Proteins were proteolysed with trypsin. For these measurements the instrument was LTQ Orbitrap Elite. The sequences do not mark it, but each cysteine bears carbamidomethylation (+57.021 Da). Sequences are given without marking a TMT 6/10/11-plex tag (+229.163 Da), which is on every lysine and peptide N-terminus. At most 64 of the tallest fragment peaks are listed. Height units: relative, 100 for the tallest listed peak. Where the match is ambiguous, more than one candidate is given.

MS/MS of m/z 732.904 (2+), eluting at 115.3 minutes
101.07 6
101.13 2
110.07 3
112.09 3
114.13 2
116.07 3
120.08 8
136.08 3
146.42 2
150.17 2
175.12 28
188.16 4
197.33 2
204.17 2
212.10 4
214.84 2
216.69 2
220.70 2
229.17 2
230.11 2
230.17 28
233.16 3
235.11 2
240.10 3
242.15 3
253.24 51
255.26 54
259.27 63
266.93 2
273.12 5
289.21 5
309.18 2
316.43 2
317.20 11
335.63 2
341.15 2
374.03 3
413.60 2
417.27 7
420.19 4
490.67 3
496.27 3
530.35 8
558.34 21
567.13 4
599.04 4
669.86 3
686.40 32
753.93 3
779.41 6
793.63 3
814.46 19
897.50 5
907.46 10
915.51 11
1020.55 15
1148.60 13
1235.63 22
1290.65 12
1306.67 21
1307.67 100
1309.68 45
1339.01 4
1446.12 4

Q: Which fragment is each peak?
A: 175.12 (y1+) | 779.41 (y6+) | 907.46 (y7+) | 1020.55 (y8+) | 1148.60 (y9+) | 317.20 (b1+) | 558.34 (b3+) | 686.40 (b4+) | 814.46 (b5+) | 915.51 (b6+) | 273.12 (y2-NH3+) | 420.19 (y3-NH3+) | 897.50 (b6-H2O+) | 289.21 (a1+) | 417.27 (a2+) | 530.35 (a3+) | 101.07 (imm Q) | 112.09 (imm R-NH3) | 120.08 (imm F) | 230.17 (cleaved tag)

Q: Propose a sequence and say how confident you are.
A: SQLQQTLFDR (prob. 99%)

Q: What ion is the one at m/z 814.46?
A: The signal at m/z 814.46 is annotated b5+: the first 5 residues (SQLQQ), charge 1+.

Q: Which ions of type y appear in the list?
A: y1, y6, y7, y8 and y9.

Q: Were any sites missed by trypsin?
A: No, none.

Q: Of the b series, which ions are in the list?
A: b1, b3, b4, b5 and b6.